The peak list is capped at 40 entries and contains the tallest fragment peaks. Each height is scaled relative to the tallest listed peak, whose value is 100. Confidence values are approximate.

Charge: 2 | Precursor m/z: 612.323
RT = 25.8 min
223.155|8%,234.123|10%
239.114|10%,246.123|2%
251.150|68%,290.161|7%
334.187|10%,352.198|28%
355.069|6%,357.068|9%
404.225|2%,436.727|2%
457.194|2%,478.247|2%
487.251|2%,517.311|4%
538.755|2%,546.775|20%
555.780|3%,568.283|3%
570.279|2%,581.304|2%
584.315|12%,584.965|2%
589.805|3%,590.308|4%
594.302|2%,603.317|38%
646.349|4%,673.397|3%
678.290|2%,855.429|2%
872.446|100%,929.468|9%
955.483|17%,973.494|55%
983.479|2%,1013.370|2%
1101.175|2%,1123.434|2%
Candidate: LHTPEEITQR 0.99
Mods: none
Elemental formula: C52H86N16O18
Calculated monoisotopic mass: 1222.6306 Da
Backbone bonds with an ion: 6 of 9
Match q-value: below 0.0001
Protein: Fatty acid hydroxylase domain-containing protein (CTHT_0070010, G0SHH2)
Taxon: Chaetomium thermophilum
Measured neutral mass: 1222.631 Da
Stretches of unproven order: P4-E5, T8-R10
Peak annotations:
223.155: a2
239.114: int. HT
251.150: b2
334.187: b3-H2O
352.198: b3
404.225: y3
436.727: y7++
457.194: int. TPEE
478.247: y8-H2O++
487.251: y8++
517.311: y4
546.775: y9-H2O++
555.780: y9++
570.279: int. PEEIT
603.317: precursor-H2O++
646.349: y5
872.446: y7
955.483: y8-H2O
973.494: y8

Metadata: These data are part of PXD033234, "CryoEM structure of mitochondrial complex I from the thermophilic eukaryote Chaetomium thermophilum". Species sampled: Thermochaetoides thermophila. Sample details: material: purified mitochondrial complex I. The protein sample was treated with trypsin for digestion. Mass spectrometer: Orbitrap Fusion Lumos. Fragmentation method: HCD.